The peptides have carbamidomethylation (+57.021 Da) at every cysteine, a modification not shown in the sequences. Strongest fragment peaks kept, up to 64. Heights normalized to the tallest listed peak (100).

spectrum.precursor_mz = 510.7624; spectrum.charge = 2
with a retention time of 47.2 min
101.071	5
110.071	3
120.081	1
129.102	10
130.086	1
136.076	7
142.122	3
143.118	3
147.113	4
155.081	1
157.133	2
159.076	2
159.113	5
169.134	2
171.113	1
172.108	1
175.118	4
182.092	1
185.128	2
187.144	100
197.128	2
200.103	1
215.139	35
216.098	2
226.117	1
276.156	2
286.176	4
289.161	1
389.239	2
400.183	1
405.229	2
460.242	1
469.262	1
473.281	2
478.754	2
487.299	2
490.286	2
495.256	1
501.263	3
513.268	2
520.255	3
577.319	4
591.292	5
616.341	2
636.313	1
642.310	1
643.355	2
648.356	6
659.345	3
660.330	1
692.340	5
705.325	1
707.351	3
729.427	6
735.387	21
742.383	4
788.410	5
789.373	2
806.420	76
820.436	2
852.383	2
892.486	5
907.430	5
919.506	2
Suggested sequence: LTNTADMVR
Est. probability: 99%
Alternatives: none found
Molecular formula: C41H73N13O15S
Share of listed intensity explained: 42%
Protein match: Ribonucleoside-diphosphate reductase subunit beta (nrdF, Q1MBD6)
Protein's organism: Rhizobium johnstonii
Precursor neutral mass: 1019.510 Da
Stretches of unproven order: M7-V8
Matched peaks:
101.071	5 <unknown>
110.071	3 <unknown>
120.081	1 <unknown>
129.102	10 <unknown>
130.086	1 <unknown>
136.076	7 <unknown>
142.122	3 <unknown>
143.118	3 <unknown>
147.113	4 <unknown>
155.081	1 <unknown>
157.133	2 <unknown>
159.076	2 <unknown>
159.113	5 <unknown>
169.134	2 <unknown>
171.113	1 <unknown>
172.108	1 <unknown>
175.118	4 <y1>
182.092	1 <unknown>
185.128	2 <unknown>
187.144	100 <a2>
197.128	2 <b2-H2O>
200.103	1 <unknown>
215.139	35 <b2>
216.098	2 <internal TN>
226.117	1 <unknown>
276.156	2 <unknown>
286.176	4 <unknown>
289.161	1 <unknown>
389.239	2 <unknown>
400.183	1 <unknown>
405.229	2 <y3>
460.242	1 <unknown>
469.262	1 <unknown>
473.281	2 <unknown>
478.754	2 <unknown>
487.299	2 <unknown>
490.286	2 <unknown>
495.256	1 <unknown>
501.263	3 <b5>
513.268	2 <unknown>
520.255	3 <y4>
577.319	4 <unknown>
591.292	5 <y5>
616.341	2 <unknown>
636.313	1 <unknown>
642.310	1 <unknown>
643.355	2 <unknown>
648.356	6 <unknown>
659.345	3 <unknown>
660.330	1 <unknown>
692.340	5 <y6>
705.325	1 <unknown>
707.351	3 <unknown>
729.427	6 <unknown>
735.387	21 <unknown>
742.383	4 <unknown>
788.410	5 <unknown>
789.373	2 <unknown>
806.420	76 <unknown>
820.436	2 <unknown>
852.383	2 <unknown>
892.486	5 <unknown>
907.430	5 <y8>
919.506	2 <unknown>
Probably mixed in: TLASASTLEK, 2+, precursor 510.78. Ions: y1 147.113, y2 276.156, b3 286.176, y3 389.239, y4 490.286, y5 577.319, y6 648.356, y7 735.387, y8 806.420, y9 919.506

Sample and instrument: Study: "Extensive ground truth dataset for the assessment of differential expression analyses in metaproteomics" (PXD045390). Cleaved with trypsin. Instrument used: Orbitrap Exploris 480. Fragmentation used: HCD.